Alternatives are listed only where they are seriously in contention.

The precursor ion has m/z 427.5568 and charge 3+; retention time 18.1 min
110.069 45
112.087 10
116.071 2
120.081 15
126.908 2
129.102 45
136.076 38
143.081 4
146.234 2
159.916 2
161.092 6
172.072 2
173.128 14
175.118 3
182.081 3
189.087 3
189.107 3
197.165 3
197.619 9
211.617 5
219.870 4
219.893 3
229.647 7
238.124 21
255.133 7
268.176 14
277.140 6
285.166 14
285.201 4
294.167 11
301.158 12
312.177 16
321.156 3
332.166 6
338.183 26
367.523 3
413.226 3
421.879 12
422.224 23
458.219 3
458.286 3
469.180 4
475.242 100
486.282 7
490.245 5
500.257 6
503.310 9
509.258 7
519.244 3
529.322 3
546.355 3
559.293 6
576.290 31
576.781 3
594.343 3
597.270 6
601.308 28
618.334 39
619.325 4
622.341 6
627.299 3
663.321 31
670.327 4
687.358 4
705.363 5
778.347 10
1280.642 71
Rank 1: KRFADSTHRY
Chance of being right: 99%
Mass error: +5.0 ppm
Protein match: 3'-5' RNA helicase YTHDC2 (YTHDC2, Q9H6S0)
Position in protein: 647-656
Residues whose order the peaks leave open: F3-A4
Peak annotations: 475.242 y3; 1280.642 p; 618.334 b5; 136.076 imm Y; 663.321 y5; 576.290 y4; 601.308 b5-NH3; 338.183 y2; 238.124 y3++; 120.081 imm F; 268.176 b2-NH3; 421.879 p-NH3+++; 301.158 b5-NH3++; 294.167 int HR; 778.347 y6; 112.087 imm R-NH3; 503.310 b4; 486.282 b4-NH3; 161.092 int ST-CO; 332.166 y5++; 490.245 int RFAD; 705.363 b6; 687.358 b6-H2O; 285.201 b2; 576.781 y9++; 321.156 y2-NH3; 458.219 y3-NH3; 189.087 int ST; 182.081 y1

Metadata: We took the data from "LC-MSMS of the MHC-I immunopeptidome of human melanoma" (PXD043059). The biological source of the sample is Homo sapiens. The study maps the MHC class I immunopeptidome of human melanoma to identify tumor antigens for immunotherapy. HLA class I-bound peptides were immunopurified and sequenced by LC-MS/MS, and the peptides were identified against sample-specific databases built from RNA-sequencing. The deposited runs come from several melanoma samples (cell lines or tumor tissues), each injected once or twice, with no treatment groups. Experimental condition: extract: MHC class I immunoprecipitated peptides. No protease was added before measurement. The mass spectrometer was orbitrap.